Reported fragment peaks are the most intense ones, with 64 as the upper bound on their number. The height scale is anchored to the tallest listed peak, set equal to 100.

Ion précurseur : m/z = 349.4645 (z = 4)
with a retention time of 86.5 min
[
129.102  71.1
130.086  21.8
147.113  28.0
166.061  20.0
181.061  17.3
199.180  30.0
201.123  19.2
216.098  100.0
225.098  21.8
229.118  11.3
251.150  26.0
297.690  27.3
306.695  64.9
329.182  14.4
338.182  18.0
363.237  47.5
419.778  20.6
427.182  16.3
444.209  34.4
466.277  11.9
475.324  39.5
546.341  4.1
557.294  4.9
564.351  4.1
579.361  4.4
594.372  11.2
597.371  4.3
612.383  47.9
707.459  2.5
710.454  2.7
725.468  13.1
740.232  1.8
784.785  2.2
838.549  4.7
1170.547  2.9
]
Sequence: SQLDIIIHSLKK (very high)
Modified residues: none | Chemical formula: C63H111N17O18 | Calculated mass: 1393.8293 Da | Explained intensity: 88% | Cleavages seen: 8 of 11 | Protein match: X-ray repair cross-complementing protein 5 (XRCC5, P13010) | Organism: Homo sapiens | Measured neutral mass: 1393.829 Da
Identified fragments: {"b(2)": 216.098, "y(1)-H2O": 129.102, "y(5) 2+": 306.695, "y(5)": 612.383, "y(6) 2+": 363.237, "y(4)": 475.324, "b(4)": 444.209, "y(1)": 147.113, "y(5)-H2O 2+": 297.690, "internal-IH": 251.150, "y(1)-NH3": 130.086, "internal-HS": 225.098, "y(7) 2+": 419.778, "internal-SL": 201.123, "internal-IHS": 338.182, "b(4)-NH3": 427.182, "b(3)": 329.182, "y(6)": 725.468, "internal-HSLK": 466.277, "internal-LD": 229.118, "y(5)-H2O": 594.372, "b(5)": 557.294, "y(7)": 838.549, "y(6)-H2O": 707.459}

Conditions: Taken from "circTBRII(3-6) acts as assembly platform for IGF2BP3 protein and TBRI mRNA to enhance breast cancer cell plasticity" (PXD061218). The sample comes from Homo sapiens. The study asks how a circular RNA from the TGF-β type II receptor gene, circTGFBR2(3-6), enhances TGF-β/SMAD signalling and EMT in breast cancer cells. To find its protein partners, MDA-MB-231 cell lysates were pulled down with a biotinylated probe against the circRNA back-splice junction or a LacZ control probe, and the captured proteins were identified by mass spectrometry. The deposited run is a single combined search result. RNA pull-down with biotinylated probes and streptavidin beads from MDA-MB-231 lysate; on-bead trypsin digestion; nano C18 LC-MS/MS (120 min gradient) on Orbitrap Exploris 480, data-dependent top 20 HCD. Conditions of this sample: strain: MDA-MB-231; material: cell lysate; extract: RNA pull-down with biotinylated antisense probe, on-bead tryptic digest. The digestion used trypsin. Instrument: Orbitrap Exploris 480 (fragmentation by HCD).